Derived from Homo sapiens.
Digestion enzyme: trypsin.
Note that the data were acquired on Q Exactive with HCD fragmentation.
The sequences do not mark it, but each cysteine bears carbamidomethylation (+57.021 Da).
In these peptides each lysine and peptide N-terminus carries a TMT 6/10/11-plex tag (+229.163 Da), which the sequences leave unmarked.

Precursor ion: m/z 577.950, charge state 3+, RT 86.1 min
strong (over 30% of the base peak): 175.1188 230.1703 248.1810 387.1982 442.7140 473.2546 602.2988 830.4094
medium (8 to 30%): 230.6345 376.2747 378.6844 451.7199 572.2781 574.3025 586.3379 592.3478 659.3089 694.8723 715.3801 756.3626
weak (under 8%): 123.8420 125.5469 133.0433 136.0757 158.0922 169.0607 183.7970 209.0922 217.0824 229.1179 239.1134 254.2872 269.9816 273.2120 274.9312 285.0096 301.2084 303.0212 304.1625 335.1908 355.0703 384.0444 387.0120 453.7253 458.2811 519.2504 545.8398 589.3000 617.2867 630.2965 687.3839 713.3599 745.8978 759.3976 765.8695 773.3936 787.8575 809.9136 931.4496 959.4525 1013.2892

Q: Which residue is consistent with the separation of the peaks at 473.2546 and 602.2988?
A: Peak-to-peak difference 129.0442; matches glutamate (E), residue mass 129.0426.

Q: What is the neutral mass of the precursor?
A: Result 1730.828 Da; calc: (m/z − 1.00728) × 3.

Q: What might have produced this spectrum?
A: AGDEIDEPSERER
Estimated confidence: almost certain, 99%
Competing matches: none close

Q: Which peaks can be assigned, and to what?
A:
387.1982: y6++
602.2988: b4+
830.4094: b6+
473.2546: b3+
230.1703: whole tag
442.7140: y7-H2O++
175.1188: y1+
659.3089: y5-NH3+
451.7199: y7++
756.3626: y6-NH3+
230.6345: y3++
378.6844: y6-NH3++
574.3025: a4+
572.2781: prec-NH3+++
715.3801: b5+
959.4525: b7+
630.2965: y10++
687.3839: a5+
773.3936: y6+
304.1625: y2+
229.1179: internal-ID
589.3000: y4+
301.2084: b1+
273.2120: a1+
158.0922: y1-NH3+
217.0824: internal-SE

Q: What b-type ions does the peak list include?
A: b1, b3, b4, b5, b6 and b7.

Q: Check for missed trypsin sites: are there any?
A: 1 in total, after R11.